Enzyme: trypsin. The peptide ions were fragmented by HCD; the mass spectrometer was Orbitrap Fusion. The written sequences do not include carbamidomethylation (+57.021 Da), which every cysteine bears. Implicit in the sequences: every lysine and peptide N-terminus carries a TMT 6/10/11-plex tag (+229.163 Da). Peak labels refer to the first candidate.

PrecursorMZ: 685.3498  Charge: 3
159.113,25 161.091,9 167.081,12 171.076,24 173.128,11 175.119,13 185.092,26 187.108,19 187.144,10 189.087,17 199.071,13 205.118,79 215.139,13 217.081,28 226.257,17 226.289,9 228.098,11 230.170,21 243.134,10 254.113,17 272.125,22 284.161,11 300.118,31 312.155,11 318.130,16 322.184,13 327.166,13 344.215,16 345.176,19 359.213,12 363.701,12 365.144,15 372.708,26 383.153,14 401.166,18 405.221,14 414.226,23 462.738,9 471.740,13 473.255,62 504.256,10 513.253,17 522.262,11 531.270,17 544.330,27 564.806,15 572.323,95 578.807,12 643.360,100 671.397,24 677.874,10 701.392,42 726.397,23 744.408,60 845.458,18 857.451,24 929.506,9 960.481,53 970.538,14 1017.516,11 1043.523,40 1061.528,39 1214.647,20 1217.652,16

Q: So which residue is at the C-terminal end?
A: Valine (V)

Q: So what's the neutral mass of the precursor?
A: First m/z − 1.00728, then × 3: 2053.028 Da.

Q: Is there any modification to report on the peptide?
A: Modifications to report: none.

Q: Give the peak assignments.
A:
m/z 205.118: y2+
m/z 359.213: b1+
m/z 473.255: b2+
m/z 572.323: b3+
m/z 643.360: b4+
m/z 744.408: b5+
m/z 845.458: b6+
m/z 960.481: b7+
m/z 1061.528: b8+
m/z 187.108: y2-H2O+
m/z 345.176: y4-H2O+
m/z 726.397: b5-H2O+
m/z 1043.523: b8-H2O+
m/z 544.330: a3+
m/z 161.091: int. ST-CO
m/z 171.076: int. ST-H2O
m/z 187.144: int. TL-CO
m/z 189.087: int. ST
m/z 199.071: int. TD-H2O
m/z 215.139: int. TL
m/z 217.081: int. TD
m/z 243.134: int. LE
m/z 300.118: int. TTD-H2O
m/z 318.130: int. TTD
m/z 230.170: cleaved tag

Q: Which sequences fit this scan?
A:
#1 ENVATTDTLESTTVGTSV (confidence 99%)